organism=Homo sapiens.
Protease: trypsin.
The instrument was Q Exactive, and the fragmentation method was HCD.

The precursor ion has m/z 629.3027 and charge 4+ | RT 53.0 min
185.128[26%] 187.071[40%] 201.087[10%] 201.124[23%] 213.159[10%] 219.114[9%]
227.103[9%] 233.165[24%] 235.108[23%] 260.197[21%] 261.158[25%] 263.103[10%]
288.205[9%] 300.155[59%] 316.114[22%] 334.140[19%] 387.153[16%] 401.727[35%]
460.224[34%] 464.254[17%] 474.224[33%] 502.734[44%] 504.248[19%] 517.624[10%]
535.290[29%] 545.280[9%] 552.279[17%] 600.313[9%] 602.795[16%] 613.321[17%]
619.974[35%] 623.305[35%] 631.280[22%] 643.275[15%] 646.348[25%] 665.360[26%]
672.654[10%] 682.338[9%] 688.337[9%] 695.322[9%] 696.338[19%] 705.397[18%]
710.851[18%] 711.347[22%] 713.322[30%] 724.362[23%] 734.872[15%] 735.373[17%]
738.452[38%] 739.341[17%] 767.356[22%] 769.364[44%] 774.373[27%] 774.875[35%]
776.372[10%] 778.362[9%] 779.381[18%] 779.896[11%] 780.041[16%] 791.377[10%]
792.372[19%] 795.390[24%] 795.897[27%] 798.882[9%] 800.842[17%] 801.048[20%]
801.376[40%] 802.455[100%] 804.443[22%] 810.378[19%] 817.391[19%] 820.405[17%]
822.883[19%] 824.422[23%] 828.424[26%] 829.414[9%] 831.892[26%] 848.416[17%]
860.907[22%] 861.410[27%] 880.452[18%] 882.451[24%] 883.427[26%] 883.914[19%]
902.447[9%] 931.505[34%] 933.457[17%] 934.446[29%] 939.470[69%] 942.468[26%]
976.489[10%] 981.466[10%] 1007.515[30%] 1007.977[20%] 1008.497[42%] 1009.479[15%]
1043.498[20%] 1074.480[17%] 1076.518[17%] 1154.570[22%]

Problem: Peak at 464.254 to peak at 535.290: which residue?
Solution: Between the peaks lies a gap of 71.036, matching alanine (A), for which the residue mass is 71.037.

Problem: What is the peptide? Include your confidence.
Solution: LGEEAFFYHSNC[Carbamidomethyl]KEPGIAGLM[Oxidation]K
Probability correct: 0.99

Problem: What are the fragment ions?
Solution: {"300.155": "b_3", "316.114": "internal GEE", "387.153": "internal GEEA", "401.727": "y_8++", "464.254": "y_4", "535.290": "y_5", "623.305": "y_16+++", "705.397": "y_7", "710.851": "y_13++", "711.347": "y_13++ 13C", "738.452": "y_8-CH4SO", "776.372": "b_7-H2O", "779.381": "y_14++", "801.048": "y_21+++", "801.376": "y_21+++ 13C", "802.455": "y_8", "860.907": "y_15++", "861.410": "y_15++ 13C", "902.447": "y_16-CH4SO++", "931.505": "y_9", "934.446": "y_16++", "1007.977": "y_17++", "1043.498": "y_18++"}

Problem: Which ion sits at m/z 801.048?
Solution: m/z 801.048: y_21+++, the last 21 residues (GEEAFFYHSNCKEPGIAGLMK), charge 3+.

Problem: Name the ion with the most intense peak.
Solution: The m/z 802.455 peak is y_8, meaning the last 8 residues (PGIAGLMK), charge 1+.

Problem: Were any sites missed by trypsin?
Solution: After K13; 1 in total.

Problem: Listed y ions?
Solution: y4, y5, y7, y8, y9, y13, y14, y15, y16, y17, y18 and y21.